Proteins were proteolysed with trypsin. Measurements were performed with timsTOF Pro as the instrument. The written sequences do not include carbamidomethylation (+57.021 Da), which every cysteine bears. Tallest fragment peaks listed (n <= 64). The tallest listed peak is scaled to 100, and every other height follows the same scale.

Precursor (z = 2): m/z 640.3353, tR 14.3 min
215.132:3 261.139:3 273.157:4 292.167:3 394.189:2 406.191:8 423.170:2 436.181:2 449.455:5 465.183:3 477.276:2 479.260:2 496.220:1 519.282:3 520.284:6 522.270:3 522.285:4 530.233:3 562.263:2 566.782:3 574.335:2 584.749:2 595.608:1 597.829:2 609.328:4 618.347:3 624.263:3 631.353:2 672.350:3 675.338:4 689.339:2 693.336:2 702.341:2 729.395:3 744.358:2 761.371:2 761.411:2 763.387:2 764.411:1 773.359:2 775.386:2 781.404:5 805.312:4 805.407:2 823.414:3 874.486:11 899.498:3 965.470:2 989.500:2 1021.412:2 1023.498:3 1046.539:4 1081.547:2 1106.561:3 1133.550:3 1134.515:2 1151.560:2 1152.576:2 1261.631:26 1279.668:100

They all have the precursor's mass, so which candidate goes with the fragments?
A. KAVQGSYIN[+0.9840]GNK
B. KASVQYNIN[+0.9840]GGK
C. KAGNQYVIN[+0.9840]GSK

C. b and y ions matched in the spectrum: 2 for A, 2 for B and 10 for C.

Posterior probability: 98%
Ion assignments: 273.157 (y3-18), 406.191 (y4), 519.282 (y5), 618.347 (y6), 744.358 (b7-17), 763.387 (y7-18), 781.404 (y7), 874.486 (b8), 989.500 (b9), 1023.498 (y9), 1046.539 (b10), 1133.550 (b11), 1151.560 (y11)